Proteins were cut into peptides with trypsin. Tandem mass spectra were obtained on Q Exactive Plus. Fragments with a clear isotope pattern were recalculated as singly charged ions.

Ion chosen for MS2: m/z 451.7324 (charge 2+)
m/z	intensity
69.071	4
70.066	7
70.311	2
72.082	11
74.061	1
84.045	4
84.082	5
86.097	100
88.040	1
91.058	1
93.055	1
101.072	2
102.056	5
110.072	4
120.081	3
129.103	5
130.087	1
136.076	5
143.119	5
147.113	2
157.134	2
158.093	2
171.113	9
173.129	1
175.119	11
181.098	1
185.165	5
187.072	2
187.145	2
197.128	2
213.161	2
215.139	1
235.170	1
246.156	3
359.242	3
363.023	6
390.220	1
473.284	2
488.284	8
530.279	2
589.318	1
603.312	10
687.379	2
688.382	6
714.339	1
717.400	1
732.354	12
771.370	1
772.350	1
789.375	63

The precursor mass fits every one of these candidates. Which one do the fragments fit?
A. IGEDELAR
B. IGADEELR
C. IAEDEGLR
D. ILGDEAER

The answer is A. The number of matched b and y ions is 8 for A, 4 for B, 2 for C and 2 for D.

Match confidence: very high, 99%
Labelled peaks:
- E-H2O immonium, 84.045
- L/I immonium, 86.097
- D immonium, 88.040
- E immonium, 102.056
- a2, 143.119
- y1-NH3, 158.093
- b2, 171.113
- y1, 175.119
- internal GE, 187.072
- y2, 246.156
- y3, 359.242
- y4, 488.284
- y5, 603.312
- y6-H2O, 714.339
- y6, 732.354
- y7-H2O, 771.370
- y7-NH3, 772.350
- y7, 789.375